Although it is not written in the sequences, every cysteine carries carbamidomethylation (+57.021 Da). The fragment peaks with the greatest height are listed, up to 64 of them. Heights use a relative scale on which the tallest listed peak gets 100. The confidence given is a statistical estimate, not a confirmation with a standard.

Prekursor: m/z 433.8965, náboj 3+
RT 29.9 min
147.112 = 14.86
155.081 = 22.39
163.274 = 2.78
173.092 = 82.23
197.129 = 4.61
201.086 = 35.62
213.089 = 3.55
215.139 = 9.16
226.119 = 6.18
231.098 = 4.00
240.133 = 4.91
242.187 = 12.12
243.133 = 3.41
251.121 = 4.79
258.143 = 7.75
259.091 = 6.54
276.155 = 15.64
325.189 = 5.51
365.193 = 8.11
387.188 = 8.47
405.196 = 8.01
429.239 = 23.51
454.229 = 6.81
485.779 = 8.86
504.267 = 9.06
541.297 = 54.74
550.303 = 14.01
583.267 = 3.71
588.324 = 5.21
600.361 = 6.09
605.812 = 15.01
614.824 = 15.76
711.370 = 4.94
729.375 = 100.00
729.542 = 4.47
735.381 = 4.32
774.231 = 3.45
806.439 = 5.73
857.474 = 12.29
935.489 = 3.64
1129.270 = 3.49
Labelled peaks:
m/z 147.112: y1 +K
m/z 276.155: y2 +E
m/z 405.196: y3 +E
m/z 504.267: y4 +V
m/z 729.375: y6 +PQ
m/z 365.193: y6(2+)
m/z 857.474: y7 +K
m/z 429.239: y7(2+)
m/z 485.779: y8(2+) +L
m/z 550.303: y9(2+) +E
m/z 614.824: y10(2+) +E
m/z 201.086: b2 +AE
m/z 258.143: y2-18
m/z 387.188: y3-18
m/z 711.370: y6-18
m/z 541.297: y9-18(2+)
m/z 605.812: y10-18(2+)
m/z 173.092: a2
m/z 215.139: int EL-28
m/z 226.119: int PQ
m/z 231.098: int EE-28
m/z 242.187: int LK
m/z 243.133: int EL
m/z 259.091: int EE
m/z 325.189: int PQV
m/z 454.229: int PQVE
m/z 583.267: int PQVEE
Rank 1: AEELKPQVEEK
How sure: near certain, 99%
Mods: none | Theoretical neutral mass: 1298.6718 Da | Error: -3.2 ppm | Explained intensity: 86% | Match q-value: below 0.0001 | Measured neutral mass: 1298.668 Da

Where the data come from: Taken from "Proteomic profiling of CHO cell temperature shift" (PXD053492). Sample origin: Cricetulus griseus. Recorded for this sample: strain: CHO-K1 (monoclonal antibody producing); material: cells; medium: SFM-II; treatment: temperature shift to 31 °C. Protein digestion was performed with trypsin. Recorded with HCD fragmentation (instrument: Orbitrap Eclipse).